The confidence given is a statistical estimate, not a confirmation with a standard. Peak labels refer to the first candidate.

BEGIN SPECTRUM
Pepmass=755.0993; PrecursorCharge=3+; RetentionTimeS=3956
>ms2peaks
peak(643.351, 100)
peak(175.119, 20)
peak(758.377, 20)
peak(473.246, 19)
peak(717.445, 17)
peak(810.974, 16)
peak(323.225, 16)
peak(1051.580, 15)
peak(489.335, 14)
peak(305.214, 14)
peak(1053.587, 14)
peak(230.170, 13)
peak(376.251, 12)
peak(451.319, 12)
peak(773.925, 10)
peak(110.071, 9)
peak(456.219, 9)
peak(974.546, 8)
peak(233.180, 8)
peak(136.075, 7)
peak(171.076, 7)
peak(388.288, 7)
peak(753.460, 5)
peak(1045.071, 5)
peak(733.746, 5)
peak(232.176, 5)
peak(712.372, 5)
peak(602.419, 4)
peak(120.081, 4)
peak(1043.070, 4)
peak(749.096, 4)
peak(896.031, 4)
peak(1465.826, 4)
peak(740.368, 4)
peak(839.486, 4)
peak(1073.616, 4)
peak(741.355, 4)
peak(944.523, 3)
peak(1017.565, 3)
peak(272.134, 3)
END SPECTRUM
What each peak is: 175.119 = y1; 272.134 = y2-NH3; 305.214 = intact tag; 376.251 = b1; 456.219 = y4-NH3; 473.246 = y4; 489.335 = b2; 602.419 = b3; 643.351 = y6; 717.445 = b4; 740.368 = y7-H2O; 741.355 = y7-NH3; 749.096 = precursor-H2O³⁺; 753.460 = b8²⁺; 758.377 = y7; 773.925 = y11²⁺; 810.974 = b9²⁺; 839.486 = b10²⁺; 896.031 = b11²⁺; 944.523 = y14²⁺; 974.546 = b6; 1073.616 = b7
Suggested sequence: [+304.2071]-ALIDQEVK[+304.2071]N[+0.9840]GIPSNR
Confidence: near certain
Chemical formula: C86[13C]14H169N23[15N]4O31
Explained intensity: 68%
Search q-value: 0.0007
Measured neutral mass: 2262.276 Da

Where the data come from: Sample: Homo sapiens. Digestion enzyme: trypsin. Instrument = Orbitrap Exploris 480; fragmentation = HCD.